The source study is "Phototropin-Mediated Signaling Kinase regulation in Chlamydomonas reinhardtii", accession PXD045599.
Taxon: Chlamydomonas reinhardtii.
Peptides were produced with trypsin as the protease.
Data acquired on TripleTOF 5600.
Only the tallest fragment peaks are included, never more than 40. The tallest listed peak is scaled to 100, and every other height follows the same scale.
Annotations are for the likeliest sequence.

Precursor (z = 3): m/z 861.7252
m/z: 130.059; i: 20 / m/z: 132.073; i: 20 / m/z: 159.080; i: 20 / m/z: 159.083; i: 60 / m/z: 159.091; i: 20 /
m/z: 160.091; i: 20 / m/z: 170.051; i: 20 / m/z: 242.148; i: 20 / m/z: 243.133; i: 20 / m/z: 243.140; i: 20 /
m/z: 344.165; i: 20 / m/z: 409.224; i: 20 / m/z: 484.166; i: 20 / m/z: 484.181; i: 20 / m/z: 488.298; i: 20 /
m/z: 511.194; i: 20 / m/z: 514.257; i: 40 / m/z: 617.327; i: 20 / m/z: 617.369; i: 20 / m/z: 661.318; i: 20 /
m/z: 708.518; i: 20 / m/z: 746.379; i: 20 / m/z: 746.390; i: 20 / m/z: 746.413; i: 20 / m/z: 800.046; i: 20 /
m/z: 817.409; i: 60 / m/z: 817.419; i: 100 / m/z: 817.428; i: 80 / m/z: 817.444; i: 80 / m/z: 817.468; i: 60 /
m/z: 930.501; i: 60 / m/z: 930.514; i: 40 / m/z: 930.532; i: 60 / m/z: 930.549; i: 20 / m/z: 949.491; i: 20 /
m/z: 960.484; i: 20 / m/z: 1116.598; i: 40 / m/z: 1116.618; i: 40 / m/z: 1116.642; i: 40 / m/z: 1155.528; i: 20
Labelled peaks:
- 159.091: imm(W)
- 488.298: y4
- 617.327: y5
- 746.379: y6
- 817.419: y7
- 930.501: y8
- 1116.598: y9
Peptide call: WPEDGINT(ph)EDMVWLAEEANKR, probability 90%
Modified residues: phosphorylation on T8 | Chemical formula: C109H164N29O40PS | Precursor error: +15.0 ppm | Matched intensity: 22% | Bonds covered: 6 of 20 | Order not shown by the fragments: W1-V12, A18-R21